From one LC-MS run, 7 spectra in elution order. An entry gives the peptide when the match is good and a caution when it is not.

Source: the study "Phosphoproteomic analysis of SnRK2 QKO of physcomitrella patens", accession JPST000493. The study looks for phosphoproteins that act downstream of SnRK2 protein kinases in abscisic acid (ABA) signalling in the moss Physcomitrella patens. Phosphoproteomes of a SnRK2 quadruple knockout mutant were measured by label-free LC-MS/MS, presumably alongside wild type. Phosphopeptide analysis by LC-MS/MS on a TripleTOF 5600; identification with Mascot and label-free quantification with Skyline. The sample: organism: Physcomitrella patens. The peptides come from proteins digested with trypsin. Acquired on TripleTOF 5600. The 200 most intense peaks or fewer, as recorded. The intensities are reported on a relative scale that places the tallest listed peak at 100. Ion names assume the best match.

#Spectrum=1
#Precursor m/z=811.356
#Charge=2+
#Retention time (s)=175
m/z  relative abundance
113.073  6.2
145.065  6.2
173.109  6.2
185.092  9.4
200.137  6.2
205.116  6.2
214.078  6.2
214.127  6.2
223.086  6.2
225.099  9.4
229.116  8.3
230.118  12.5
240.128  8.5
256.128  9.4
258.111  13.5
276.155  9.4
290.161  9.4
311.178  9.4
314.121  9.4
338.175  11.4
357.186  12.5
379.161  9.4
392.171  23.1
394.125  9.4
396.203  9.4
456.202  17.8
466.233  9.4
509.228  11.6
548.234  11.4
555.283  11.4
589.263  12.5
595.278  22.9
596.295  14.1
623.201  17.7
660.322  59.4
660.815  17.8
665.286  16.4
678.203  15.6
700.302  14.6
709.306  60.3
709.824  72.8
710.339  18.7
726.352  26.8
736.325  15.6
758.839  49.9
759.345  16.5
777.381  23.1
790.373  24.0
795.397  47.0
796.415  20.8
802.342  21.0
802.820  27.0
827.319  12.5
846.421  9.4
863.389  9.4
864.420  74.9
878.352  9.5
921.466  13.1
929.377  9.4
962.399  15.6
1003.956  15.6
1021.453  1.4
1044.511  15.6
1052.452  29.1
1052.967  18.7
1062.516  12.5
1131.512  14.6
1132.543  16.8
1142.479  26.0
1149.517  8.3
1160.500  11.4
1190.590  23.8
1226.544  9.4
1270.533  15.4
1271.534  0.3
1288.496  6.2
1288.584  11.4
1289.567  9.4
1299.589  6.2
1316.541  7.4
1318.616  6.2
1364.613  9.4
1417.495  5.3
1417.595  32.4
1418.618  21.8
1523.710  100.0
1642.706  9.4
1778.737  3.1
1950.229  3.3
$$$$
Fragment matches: y2 at 205.12, b2 at 225.10, b5 at 595.28, y6 at 660.32, b6-17 at 665.29, b12-18^2+ at 700.30, b12^2+ at 709.31, b13^2+ at 758.84, b13^2+ 13C at 759.35, b7-18 at 777.38, b7 at 795.40, y7 at 827.32, b8-98 at 864.42, b8 at 962.40, b10-98 at 1062.52, b10-18 at 1142.48, b10 at 1160.50, b11-98 at 1190.59, b11-18 at 1270.53, b11-18 13C at 1271.53, b12 at 1417.60
Plausible peptides:
  HSLQESLS(+79.97)PTQEVS | 98%
Calculated monoisotopic mass: 1620.7032 Da
Matched intensity: 36%
Bonds covered: 7 of 13
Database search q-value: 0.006
Precursor neutral mass: 1620.697 Da

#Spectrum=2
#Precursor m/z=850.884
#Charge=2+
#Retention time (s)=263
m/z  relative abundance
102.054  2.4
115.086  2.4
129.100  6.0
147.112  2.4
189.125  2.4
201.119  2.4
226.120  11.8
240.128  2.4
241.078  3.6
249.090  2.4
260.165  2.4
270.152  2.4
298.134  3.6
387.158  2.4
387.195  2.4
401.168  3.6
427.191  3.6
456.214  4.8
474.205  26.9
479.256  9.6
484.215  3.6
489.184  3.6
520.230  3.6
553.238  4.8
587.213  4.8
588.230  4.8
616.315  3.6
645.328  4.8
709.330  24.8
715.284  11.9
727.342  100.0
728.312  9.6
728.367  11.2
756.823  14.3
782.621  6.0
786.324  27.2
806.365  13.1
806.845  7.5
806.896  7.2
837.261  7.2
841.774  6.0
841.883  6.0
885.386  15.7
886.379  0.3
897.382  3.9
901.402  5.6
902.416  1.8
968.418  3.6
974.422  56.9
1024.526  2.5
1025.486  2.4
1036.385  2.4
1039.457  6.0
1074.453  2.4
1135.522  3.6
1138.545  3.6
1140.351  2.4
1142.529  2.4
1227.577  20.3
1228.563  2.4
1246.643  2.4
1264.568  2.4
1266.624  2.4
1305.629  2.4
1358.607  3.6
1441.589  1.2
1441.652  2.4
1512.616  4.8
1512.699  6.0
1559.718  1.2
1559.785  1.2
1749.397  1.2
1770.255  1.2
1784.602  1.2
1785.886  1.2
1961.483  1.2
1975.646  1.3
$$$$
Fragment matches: Imm-E at 102.05, y2 at 189.13, int(PQ) at 226.12, b2 at 249.09, y3 at 260.17, b4 at 474.21, b5-18 at 553.24, int(PAEEC(+57.02)) at 587.21, b7-18 at 709.33, b7 at 727.34, precursor-18^2+ at 841.88, y10 at 974.42, b11-18 at 1135.52, y13 at 1227.58, b14 at 1441.59, b15 at 1512.62
Plausible peptides:
  M(+15.99)TPQPGVPAEEC(+57.02)GAAVA | 80%
Precursor neutral mass: 1699.753 Da

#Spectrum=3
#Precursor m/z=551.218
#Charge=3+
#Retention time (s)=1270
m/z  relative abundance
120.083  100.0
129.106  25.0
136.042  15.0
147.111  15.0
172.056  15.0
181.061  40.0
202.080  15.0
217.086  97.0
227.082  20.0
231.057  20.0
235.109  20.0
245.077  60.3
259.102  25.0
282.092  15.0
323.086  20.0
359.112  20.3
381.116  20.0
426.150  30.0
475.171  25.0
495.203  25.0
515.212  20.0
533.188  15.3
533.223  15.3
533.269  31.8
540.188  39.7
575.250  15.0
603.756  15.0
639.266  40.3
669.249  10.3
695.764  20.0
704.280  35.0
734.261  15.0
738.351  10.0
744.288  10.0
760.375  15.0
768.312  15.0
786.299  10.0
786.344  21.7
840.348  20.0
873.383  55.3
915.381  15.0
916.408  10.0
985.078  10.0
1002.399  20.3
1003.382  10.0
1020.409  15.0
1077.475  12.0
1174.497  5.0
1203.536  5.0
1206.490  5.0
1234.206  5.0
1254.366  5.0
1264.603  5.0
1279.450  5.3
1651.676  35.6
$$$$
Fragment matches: Imm-F at 120.08, y1 at 147.11, b2 at 245.08, int(NSG) at 259.10, y8^2+ at 603.76, y10-17^2+ at 695.76, y10^2+ at 704.28, y4 at 768.31, y5 at 915.38, y6 at 1002.40, y8 at 1206.49
Plausible peptides:
  DENSGFSFVNC(+305.07)K | 85%
Calculated monoisotopic mass: 1650.6290 Da
Matched intensity: 27%
Bonds covered: 6 of 11
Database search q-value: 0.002
Precursor neutral mass: 1650.632 Da

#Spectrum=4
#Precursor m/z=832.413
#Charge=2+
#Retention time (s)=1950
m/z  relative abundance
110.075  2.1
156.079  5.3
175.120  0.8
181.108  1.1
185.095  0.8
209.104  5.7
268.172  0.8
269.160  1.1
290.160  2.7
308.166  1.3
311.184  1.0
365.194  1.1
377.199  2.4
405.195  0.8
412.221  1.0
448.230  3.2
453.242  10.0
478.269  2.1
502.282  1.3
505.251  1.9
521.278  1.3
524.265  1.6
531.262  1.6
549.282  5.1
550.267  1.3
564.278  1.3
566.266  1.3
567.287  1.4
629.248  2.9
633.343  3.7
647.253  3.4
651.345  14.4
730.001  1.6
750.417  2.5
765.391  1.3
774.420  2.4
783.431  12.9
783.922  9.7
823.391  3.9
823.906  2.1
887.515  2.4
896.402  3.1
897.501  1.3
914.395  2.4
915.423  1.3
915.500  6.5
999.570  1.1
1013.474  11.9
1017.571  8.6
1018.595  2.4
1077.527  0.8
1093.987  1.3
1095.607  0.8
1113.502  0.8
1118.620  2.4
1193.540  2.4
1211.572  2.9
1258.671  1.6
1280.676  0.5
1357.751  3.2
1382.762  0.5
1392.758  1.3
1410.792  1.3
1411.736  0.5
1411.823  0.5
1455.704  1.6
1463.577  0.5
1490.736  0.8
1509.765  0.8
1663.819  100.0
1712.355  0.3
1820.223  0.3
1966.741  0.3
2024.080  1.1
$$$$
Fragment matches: y1 at 156.08, a2 at 181.11, b2 at 209.10, y2 at 269.16, b3-18 at 290.16, b3 at 308.17, b4-98 at 377.20, b5-98 at 448.23, y4 at 453.24, b6-98 at 549.28, b6-18 at 629.25, y6-18 at 633.34, b6 at 647.25, y6 at 651.35, y7 at 750.42, precursor-98^2+ at 783.43, precursor-18^2+ at 823.39, precursor-17^2+ at 823.91, b9-18 at 896.40, b9 at 914.40, b10-98 at 915.50, y10-18 at 999.57, b10 at 1013.47, y10 at 1017.57, y11 at 1118.62, b12 at 1211.57, y13-98 at 1258.67, y14-98 at 1357.75, b15-98 at 1410.79, y14 at 1455.70, b15-18 at 1490.74, precursor at 1663.82
Plausible peptides:
  HAVS(+79.97)ATPGLVPTPSLH | 95%
  HAVSAT(+79.97)PGLVPTPSLH | 5%
Calculated monoisotopic mass: 1662.8131 Da
Matched intensity: 80%
Bonds covered: 9 of 15
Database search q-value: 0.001
Precursor neutral mass: 1662.811 Da

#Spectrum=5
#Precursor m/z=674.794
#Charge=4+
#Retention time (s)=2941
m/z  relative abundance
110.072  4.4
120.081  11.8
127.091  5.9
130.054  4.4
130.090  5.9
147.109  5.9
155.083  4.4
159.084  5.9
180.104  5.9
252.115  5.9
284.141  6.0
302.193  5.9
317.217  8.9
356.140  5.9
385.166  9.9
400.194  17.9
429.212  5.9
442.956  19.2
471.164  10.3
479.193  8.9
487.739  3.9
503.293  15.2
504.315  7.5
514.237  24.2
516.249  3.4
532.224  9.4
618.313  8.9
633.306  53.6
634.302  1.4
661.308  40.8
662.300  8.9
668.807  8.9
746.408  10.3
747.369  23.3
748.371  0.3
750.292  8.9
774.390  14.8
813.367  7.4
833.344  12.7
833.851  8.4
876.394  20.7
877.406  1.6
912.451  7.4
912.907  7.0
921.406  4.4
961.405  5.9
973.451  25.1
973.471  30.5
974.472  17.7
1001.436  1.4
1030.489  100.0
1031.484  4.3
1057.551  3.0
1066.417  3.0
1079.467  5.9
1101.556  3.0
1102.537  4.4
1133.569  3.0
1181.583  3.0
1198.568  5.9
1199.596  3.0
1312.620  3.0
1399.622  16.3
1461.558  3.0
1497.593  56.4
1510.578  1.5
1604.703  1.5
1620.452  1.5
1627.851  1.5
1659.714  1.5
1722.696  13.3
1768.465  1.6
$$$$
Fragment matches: Imm-H at 110.07, Imm-F at 120.08, int(GP) at 155.08, y3 at 317.22, b4 at 400.19, y4 at 503.29, b6 at 514.24, b15^3+ at 532.22, y5 at 618.31, a7 at 633.31, b7 at 661.31, y6 at 747.37, y6 13C at 748.37, b8 at 774.39, b16^2+ at 833.34, b16^2+ 13C at 833.85, y7 at 876.39, y17^2+ at 961.41, y8 at 973.47, y8 13C at 974.47, y9 at 1030.49, y9 13C at 1031.48, y11 at 1198.57, y12 at 1312.62, b14-98 at 1399.62, b14 at 1497.59, b17 at 1722.70
Plausible peptides:
  RGADGGFIM(+15.99)S(+79.97)ASHNPAGPEEDWGIK as its M+1 isotope | 50%
  RGADGGFIM(+15.99)SAS(+79.97)HNPAGPEEDWGIK as its M+1 isotope | 40%
Precursor neutral mass: 2695.147 Da (M+1 peak)

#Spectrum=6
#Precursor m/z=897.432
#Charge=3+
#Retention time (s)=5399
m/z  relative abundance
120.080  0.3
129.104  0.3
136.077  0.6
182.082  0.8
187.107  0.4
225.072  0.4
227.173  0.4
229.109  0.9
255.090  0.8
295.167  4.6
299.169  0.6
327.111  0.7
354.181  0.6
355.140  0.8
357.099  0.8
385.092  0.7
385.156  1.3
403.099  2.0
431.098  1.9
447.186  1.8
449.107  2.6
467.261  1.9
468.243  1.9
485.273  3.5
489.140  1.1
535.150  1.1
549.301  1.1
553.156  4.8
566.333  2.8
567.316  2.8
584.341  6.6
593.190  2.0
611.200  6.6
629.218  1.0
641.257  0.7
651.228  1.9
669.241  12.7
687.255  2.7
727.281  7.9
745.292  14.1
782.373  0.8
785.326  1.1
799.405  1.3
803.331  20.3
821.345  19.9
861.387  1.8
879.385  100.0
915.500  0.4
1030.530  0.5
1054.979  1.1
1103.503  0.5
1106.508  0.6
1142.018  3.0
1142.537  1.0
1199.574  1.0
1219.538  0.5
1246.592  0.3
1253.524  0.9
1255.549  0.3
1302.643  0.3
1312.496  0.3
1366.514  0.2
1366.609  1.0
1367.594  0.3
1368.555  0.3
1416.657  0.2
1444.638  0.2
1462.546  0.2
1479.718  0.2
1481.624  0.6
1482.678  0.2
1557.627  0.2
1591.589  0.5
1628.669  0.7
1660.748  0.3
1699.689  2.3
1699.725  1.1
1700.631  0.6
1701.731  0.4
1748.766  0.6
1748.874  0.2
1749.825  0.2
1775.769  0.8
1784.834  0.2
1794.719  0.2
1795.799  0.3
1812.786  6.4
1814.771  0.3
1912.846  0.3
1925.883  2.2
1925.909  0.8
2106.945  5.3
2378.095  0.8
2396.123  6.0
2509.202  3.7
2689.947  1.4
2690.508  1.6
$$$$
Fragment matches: Imm-Y at 136.08, y1 at 182.08, b2 at 187.11, int(IL) at 227.17, y2 at 295.17, int(ANL) at 299.17, b4-18 at 354.18, int(PAYD) at 447.19, b5-18 at 467.26, b5-17 at 468.24, b5 at 485.27, b6-18 at 566.33, b6-17 at 567.32, b6 at 584.34, b9 at 915.50, b10 at 1030.53, y21^2+ at 1103.50, b22^2+ at 1106.51, b23^2+ at 1142.02, b25-17^2+ at 1246.59, y20 at 2106.95, b24-18 at 2378.10, b24 at 2396.12, b25 at 2509.20
Plausible peptides:
  SVANLVPAYDPSM(+15.99)ENGPHGTSAAILY | 55%
Precursor neutral mass: 2689.274 Da

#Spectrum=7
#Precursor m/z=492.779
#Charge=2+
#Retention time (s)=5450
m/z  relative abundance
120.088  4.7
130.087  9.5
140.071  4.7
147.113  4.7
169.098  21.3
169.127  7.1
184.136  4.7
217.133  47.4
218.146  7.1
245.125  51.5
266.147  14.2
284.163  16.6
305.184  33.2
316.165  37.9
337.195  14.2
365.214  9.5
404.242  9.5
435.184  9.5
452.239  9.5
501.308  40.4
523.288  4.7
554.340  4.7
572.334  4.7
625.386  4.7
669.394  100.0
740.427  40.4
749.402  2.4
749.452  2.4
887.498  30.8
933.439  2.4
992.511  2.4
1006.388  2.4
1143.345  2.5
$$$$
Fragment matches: y1-17 at 130.09, y1 at 147.11, int(AP) at 169.10, a2 at 217.13, y2 at 218.15, b2 at 245.13, int(PAP) at 266.15, y3 at 305.18, b3 at 316.17, y4 at 404.24, y5 at 501.31, int(PAPVSA) at 523.29, y6-18 at 554.34, y6 at 572.33, y7 at 669.39, y8 at 740.43, b8-18 at 749.40, y9 at 887.50
Plausible peptides:
  PFAPAPVSAK | 99%
Calculated monoisotopic mass: 983.5440 Da
Matched intensity: 83%
Bonds covered: 9 of 9
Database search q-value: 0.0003
Precursor neutral mass: 983.543 Da